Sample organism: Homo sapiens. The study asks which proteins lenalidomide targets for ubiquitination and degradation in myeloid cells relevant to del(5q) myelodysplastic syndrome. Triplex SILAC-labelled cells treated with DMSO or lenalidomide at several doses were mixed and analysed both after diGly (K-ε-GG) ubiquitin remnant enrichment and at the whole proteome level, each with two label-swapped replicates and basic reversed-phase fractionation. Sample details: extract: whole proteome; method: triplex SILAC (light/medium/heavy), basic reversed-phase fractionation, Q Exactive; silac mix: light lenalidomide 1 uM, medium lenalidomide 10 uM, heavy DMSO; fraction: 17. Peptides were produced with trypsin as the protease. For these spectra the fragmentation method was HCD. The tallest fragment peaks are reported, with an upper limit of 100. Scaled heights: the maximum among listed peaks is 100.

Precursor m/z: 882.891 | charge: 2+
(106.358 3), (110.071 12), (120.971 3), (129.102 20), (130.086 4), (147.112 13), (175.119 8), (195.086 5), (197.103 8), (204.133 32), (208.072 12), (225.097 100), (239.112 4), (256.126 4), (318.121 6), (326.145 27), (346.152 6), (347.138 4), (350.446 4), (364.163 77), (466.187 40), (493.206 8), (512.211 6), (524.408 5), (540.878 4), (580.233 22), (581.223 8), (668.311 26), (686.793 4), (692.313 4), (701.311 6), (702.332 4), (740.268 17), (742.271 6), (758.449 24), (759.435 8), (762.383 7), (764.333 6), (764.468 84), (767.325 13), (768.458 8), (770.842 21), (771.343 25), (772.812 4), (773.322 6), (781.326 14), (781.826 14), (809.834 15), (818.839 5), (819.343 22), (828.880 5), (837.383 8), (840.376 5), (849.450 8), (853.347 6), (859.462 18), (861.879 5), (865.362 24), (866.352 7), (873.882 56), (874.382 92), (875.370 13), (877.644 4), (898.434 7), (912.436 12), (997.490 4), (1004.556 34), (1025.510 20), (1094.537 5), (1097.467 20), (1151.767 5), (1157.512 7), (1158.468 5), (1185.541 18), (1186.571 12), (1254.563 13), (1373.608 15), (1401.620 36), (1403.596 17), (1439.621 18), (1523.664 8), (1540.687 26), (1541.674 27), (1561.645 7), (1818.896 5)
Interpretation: SHTGERPFLC[Carbamidomethyl]SEC[Carbamidomethyl]GK (prob. 0.99)
Chemical formula: C72H113N23O25S2
Matched intensity: 61%
Protein's organism: Homo sapiens
Order taken from the database: S1-H2, G4-E5, P7-F8
Marked peaks: b2 225.10 | precursor-NH3²⁺ 874.38 | y3 364.16 | precursor-H2O²⁺ 873.88 | b12 1401.62 | y2 204.13 | b3 326.15 | b6 668.31 | y13 1540.69 | y13²⁺ isotope 771.34 | y5 580.23 | y13²⁺ 770.84 | b9 1025.51 | y9 1097.47 | y1-H2O 129.10 | y12 1439.62 | b10 1185.54 | y6 740.27 | b14²⁺ 809.83 | b13²⁺ isotope 781.83 | b13²⁺ 781.33 | b11-H2O 1254.56 | y1 147.11 | b8 912.44 | immonium H 110.07 | a2 197.10 | y4 493.21 | y13-NH3 1523.66 | b13 1561.65 | y3-H2O 346.15 | b5 512.21 | b12²⁺ 701.31 | y7 853.35 | y1-NH3 130.09 | y3-NH3 347.14 | b13-NH3²⁺ 772.81 | b12-H2O²⁺ 692.31 | internal HT 239.11